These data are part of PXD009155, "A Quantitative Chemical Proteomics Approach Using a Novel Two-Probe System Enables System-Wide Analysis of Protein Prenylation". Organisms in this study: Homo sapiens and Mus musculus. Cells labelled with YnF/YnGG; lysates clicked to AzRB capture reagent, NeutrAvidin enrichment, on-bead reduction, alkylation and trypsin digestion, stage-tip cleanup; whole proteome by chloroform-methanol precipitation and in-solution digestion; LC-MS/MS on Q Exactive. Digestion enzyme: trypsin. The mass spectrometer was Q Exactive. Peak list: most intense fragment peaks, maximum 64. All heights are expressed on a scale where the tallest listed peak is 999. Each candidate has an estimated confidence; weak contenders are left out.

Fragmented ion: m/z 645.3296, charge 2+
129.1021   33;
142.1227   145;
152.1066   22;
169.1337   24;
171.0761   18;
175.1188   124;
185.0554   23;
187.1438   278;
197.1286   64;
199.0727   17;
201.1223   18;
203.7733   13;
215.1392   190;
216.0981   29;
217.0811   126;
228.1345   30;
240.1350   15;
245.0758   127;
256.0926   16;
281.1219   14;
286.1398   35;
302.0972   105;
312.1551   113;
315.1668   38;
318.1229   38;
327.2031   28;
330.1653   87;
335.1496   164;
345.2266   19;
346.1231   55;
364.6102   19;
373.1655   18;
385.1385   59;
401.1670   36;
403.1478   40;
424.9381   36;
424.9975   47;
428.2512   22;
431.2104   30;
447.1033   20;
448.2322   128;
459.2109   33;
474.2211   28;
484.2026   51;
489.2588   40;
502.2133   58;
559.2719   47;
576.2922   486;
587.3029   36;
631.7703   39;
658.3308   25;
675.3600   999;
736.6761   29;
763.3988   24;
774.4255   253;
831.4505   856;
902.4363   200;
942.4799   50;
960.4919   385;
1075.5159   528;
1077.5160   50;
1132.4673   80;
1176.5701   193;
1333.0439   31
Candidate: ITDEGVVQIC(cam)R (near certain, 99%)
Intensity explained: 81% | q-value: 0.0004 | Protein: F-box/LRR-repeat protein 2 (FBXL2, Q9UKC9) | Location: 221-231 | Taxon: Homo sapiens
Identified fragments: 175.1188: y1+, 335.1496: y2+, 448.2322: y3+, 576.2922: y4+, 675.3600: y5+, 774.4255: y6+, 831.4505: y7+, 960.4919: y8+, 1075.5159: y9+, 1176.5701: y10+, 215.1392: b2+, 330.1653: b3+, 459.2109: b4+, 318.1229: y2-NH3+, 431.2104: y3-NH3+, 658.3308: y5-NH3+, 942.4799: y8-H2O+, 197.1286: b2-H2O+, 312.1551: b3-H2O+, 187.1438: a2+, 199.0727: internal TD-H2O, 217.0811: internal TD, 228.1345: internal VQ, 245.0758: internal DE, 286.1398: internal EGV, 302.0972: internal DEG, 327.2031: internal VVQ, 346.1231: internal TDE, 401.1670: internal DEGV, 403.1478: internal TDEG